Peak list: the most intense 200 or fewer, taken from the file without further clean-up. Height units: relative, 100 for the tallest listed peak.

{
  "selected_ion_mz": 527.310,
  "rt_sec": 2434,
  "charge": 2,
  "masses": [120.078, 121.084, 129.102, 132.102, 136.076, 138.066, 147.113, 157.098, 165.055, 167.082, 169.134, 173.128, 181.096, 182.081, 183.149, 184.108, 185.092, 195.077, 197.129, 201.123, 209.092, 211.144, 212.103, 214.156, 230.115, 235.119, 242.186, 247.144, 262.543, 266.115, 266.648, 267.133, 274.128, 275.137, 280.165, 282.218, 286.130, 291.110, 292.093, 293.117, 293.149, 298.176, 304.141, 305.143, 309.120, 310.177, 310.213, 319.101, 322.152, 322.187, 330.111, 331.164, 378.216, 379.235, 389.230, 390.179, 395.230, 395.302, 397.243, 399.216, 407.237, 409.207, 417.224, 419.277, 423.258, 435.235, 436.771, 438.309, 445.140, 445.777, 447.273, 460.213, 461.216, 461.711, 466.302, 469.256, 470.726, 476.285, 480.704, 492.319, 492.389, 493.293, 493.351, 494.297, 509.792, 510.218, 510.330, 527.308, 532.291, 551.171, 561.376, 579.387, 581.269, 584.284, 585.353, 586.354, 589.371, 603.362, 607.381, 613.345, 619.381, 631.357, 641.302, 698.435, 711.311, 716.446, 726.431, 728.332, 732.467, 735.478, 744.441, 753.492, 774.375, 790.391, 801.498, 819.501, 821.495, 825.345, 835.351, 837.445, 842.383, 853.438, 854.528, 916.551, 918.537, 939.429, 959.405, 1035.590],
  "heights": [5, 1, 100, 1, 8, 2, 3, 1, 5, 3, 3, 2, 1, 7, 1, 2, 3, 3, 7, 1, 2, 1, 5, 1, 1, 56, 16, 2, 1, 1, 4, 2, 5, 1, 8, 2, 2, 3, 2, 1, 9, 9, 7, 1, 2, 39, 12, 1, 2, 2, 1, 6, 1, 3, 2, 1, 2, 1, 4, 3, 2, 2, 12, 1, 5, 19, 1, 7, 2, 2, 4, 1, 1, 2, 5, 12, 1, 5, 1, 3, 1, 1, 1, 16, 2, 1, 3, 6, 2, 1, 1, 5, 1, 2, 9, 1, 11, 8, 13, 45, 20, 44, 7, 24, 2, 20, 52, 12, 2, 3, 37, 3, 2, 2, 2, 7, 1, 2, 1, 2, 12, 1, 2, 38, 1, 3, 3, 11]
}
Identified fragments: 132.102 [y1] | 619.381 [y5] | 732.467 [y6] | 819.501 [y7] | 916.551 [y8] | 235.119 [b2] | 322.152 [b3] | 435.235 [b4] | 304.141 [b3-H2O] | 417.224 [b4-H2O] | 527.308 [p++] | 136.076 [imm(Y)] | 305.143 [b3-H2O 13C]
Interpretation: HPSIVKPYL
Confidence: 0.75
Could also be: FRDLVIKY, probability 0.05
Likely also present: NPNSGDFRF [z=2] - 212.103 [b2] | 322.187 [y2] | 469.256 [y3] | 584.284 [y4] | 641.302 [y5] | 728.332 [y6] | 842.383 [y7] | 939.429 [y8]

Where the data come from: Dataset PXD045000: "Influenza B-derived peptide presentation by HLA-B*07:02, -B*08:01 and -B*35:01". The origin of the sample is Homo sapiens. Sample conditions: strain: C1R.B*35:01; material: B-lymphoblastoid cells; genotype: transfected with HLA-B*35:01; treatment: uninfected; extract: HLA class I peptides immunopurified with W6/32 antibody; fraction: pool 9. Digestion: none; peptides measured without protease treatment. Tandem mass spectra were obtained on Q Exactive.